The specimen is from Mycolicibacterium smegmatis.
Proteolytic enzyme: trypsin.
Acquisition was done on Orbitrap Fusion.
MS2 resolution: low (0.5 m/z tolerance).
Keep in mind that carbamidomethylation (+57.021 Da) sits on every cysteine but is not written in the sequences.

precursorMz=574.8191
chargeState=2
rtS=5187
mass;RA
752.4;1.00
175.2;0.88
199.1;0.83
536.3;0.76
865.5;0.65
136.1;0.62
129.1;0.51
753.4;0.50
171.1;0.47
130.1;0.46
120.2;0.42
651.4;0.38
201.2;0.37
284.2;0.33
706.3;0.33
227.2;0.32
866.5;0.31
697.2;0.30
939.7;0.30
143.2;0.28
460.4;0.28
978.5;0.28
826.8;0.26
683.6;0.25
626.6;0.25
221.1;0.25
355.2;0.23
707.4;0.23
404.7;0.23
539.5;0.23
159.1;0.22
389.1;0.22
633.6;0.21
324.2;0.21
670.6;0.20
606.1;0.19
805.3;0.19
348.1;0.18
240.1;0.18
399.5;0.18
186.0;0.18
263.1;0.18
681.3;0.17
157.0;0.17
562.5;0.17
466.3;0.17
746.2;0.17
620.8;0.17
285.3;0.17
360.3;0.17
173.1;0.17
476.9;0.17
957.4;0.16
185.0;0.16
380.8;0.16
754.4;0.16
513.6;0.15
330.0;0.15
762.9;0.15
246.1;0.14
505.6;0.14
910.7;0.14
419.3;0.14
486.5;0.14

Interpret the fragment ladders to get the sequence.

The precursor is at m/z 574.8191, its charge is 2+, and its neutral mass is 1147.624 Da.

The y ladder begins at 19.018 (water plus a proton) and is read from the C-terminus:
y1 175.2: +156.2 = R
y3 389.1: +213.9 = a gap, perhaps D + V, or L/I + T
y4 536.3: +147.2 = F
y5 651.4: +115.1 = D
y6 752.4: +101.0 = T
y7 865.5: +113.1 = L/I
y8 978.5: +113.0 = L/I
Spacing between the final y ion and MH+: 170.1 = a gap, perhaps A + V, or G + L/I

With a proton (1.007) as the starting point, the b ladder from the N-terminus reads:
b2 171.1: +170.1 = a gap, perhaps A + V, or G + L/I
b3 284.2: +113.1 = L/I

Reading, N- to C-terminus: <170.1>LLTDF<213.9>R (unresolved stretches are given as masses). Any L could be I.

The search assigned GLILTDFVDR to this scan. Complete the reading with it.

GL weighs 170.106, for the gap of 170.1.
VD weighs 214.095, for the gap of 213.9.
Whole peptide: calculated 1147.624 Da, measured 1147.624.

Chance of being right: 0.99
Peak labels: 120.2: immonium F, 143.2: a2, 171.1: b2, 175.2: y1, 284.2: b3, 389.1: y3, 536.3: y4, 651.4: y5, 752.4: y6, 753.4: y6 iso1, 865.5: y7, 866.5: y7 iso1, 978.5: y8